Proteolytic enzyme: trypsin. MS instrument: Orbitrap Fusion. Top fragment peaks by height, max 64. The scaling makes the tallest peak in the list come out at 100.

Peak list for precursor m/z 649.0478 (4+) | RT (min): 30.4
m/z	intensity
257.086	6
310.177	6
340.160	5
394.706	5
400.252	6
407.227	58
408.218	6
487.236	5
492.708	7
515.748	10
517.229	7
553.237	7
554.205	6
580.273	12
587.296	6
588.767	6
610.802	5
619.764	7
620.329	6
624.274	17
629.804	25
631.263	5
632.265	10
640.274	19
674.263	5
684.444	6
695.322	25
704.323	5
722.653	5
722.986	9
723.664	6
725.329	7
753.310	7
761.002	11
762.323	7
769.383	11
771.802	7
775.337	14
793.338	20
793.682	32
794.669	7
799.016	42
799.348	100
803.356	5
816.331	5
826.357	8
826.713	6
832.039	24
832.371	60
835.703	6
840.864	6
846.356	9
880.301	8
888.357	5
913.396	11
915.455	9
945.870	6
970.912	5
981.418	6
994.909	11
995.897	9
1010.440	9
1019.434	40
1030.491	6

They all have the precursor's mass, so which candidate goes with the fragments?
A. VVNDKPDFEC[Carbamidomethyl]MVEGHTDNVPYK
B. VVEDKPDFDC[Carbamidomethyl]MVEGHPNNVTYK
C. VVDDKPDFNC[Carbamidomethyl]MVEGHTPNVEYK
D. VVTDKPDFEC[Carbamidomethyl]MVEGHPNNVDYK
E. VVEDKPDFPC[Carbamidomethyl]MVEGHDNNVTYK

Pick A, VVNDKPDFEC[Carbamidomethyl]MVEGHTDNVPYK. The matched b and y ions number 19 for A, 4 for B, 7 for C, 5 for D and 5 for E.

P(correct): 99%
Fragment matches: 799.35 is y20(3+) 13C, 832.37 is y21(3+) 13C, 407.23 is y3, 799.02 is y20(3+), 1019.43 is y17(2+), 695.32 is y12(2+), 629.80 is y11(2+), 832.04 is y21(3+), 624.27 is y21(4+), 775.34 is y13(2+), 580.27 is y10(2+), 761.00 is y19(3+), 913.40 is y15(2+), 515.75 is y9(2+), 1010.44 is y17-H2O(2+), 915.46 is b8, 722.99 is y18(3+) 13C, 517.23 is y13(3+), 310.18 is y2, 1030.49 is y9, 620.33 is y5, 487.24 is y8(2+), 722.65 is y18(3+), 970.91 is y16(2+)